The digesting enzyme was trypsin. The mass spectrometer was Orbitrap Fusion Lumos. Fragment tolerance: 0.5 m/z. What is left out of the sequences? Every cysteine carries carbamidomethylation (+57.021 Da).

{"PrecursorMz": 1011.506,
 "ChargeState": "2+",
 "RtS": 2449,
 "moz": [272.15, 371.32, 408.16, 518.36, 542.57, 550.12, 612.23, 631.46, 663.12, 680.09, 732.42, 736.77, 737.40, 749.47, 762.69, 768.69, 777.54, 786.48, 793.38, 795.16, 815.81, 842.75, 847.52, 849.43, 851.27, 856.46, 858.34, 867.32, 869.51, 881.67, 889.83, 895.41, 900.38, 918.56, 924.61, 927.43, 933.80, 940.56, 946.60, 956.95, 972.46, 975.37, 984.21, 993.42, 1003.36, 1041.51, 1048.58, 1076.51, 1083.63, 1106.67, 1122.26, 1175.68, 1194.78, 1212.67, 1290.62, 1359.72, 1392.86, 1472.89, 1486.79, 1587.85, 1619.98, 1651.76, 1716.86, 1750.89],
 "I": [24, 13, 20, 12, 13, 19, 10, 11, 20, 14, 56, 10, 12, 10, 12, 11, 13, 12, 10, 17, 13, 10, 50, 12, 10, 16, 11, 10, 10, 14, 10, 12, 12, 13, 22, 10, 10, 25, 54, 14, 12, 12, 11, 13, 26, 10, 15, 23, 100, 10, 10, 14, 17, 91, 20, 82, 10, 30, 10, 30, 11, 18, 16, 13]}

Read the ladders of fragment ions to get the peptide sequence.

The precursor is at m/z 1011.506, its charge is 2+, and its neutral mass is 2020.997 Da.

The y ladder begins at 19.018 (water plus a proton) and is read from the C-terminus:
y2 272.15: +253.13 = possibly P + R (order not shown)
y3 371.32: +99.17 = V
y4 518.36: +147.04 = F
y5 631.46: +113.10 = L/I
y6 732.42: +100.96 = T
y7 847.52: +115.10 = D
y8 946.60: +99.08 = V
y9 1083.63: +137.03 = H
y10 1212.67: +129.04 = E
y11 1359.72: +147.05 = F
y12 1472.89: +113.17 = L/I
y13 1587.85: +114.96 = D
y14 1716.86: +129.01 = E
Step from the last y ion to MH+: 305.14 = an unresolved gap

b ions read from the N-terminal end; the starting point is a proton (1.007):
b 550.12: +549.11 = an unresolved gap
b 1076.51: +526.39 = an unresolved gap
b 1175.68: +99.17 = V
b 1290.62: +114.94 = D
b 1651.76: +361.14 = an unresolved gap
b 1750.89: +99.13 = V
Taking water and the last b ion from MH+ leaves 253.10 = possibly P + R (order not shown)

Together the steps give <gap 305.14>EDLFEHVDTLFV<gap 253.13>, with each open stretch written as its mass. Mass does not tell L from I, so L stands for either.

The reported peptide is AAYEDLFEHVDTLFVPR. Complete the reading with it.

Gap 305.14 -> AAY (305.138)
Gap 253.13 -> PR (253.154)
Total: 2020.989 Da calculated, 2020.997 Da from the precursor.

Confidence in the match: very high
Fragment assignments: 272.15 [y2+]; 371.32 [y3+]; 518.36 [y4+]; 631.46 [y5+]; 732.42 [y6+]; 847.52 [y7+]; 946.60 [y8+]; 1083.63 [y9+]; 542.57 [y9++]; 1212.67 [y10+]; 1359.72 [y11+]; 1472.89 [y12+]; 1587.85 [y13+]; 1716.86 [y14+]; 940.56 [y15++]; 550.12 [b5+]; 1076.51 [b9+]; 1175.68 [b10+]; 1290.62 [b11+]; 1651.76 [b14+]; 1750.89 [b15+]; 924.61 [b16++]; 793.38 [b7-NH3+]; 1486.79 [b13-H2O+]